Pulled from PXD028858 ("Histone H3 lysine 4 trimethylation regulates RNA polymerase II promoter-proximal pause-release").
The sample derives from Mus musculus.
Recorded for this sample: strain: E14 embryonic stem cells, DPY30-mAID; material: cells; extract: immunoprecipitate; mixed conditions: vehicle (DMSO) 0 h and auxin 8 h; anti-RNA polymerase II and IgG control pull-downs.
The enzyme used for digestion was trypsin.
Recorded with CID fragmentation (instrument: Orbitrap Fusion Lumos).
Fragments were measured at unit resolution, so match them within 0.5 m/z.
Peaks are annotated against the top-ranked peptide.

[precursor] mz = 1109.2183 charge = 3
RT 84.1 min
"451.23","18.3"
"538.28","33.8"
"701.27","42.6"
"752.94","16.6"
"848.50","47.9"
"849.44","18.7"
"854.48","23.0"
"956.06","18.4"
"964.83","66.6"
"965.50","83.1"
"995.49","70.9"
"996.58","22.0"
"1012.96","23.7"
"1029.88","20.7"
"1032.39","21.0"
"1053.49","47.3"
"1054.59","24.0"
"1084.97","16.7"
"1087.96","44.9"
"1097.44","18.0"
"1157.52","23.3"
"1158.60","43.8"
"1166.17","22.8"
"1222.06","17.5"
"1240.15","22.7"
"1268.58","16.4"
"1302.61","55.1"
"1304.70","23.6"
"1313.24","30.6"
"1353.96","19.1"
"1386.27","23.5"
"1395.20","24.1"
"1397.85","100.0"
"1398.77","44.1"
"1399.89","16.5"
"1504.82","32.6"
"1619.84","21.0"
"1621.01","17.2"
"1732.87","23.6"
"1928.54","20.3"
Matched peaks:
m/z 451.23: y1 +K(+304.21)
m/z 538.28: y2 +S
m/z 701.27: y3 +Y
m/z 848.50: y4 +M(+15.99)
m/z 995.49: y5 +F
m/z 1158.60: y6 +Y
m/z 1302.61: y8 +GS
m/z 1504.82: y10 +SD
m/z 752.94: y10++
m/z 1619.84: y11 +D
m/z 1732.87: y12 +L
m/z 964.83: y14++ +PV
m/z 1029.88: y15++ +E
m/z 1053.49: b6
m/z 1268.58: b8 +NT
m/z 1397.85: b9 +E
m/z 1012.96: b15++
m/z 1084.97: b17++ +GS
m/z 1166.17: b18++ +Y
m/z 1313.24: b20++ +FM(+15.99)
m/z 956.06: y14-H2O++
m/z 1157.52: b18-NH3++ or b18-H2O++
m/z 849.44: y4 M+1
m/z 996.58: y5 M+1
m/z 1054.59: b6 M+1
m/z 1398.77: b9 M+1
m/z 1621.01: y11 M+1
What it could be:
1) TELNYK(+304.21)NTEPVLDSDGSYFM(+15.99)YSK(+304.21) [near certain]
Mass error: -0.8 ppm
Bond coverage: 13 of 22
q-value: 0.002
Precursor neutral mass: 3324.633 Da
Order taken from the database: T1-K6, N7-T8, P10-V11, S14-D15, G16-S17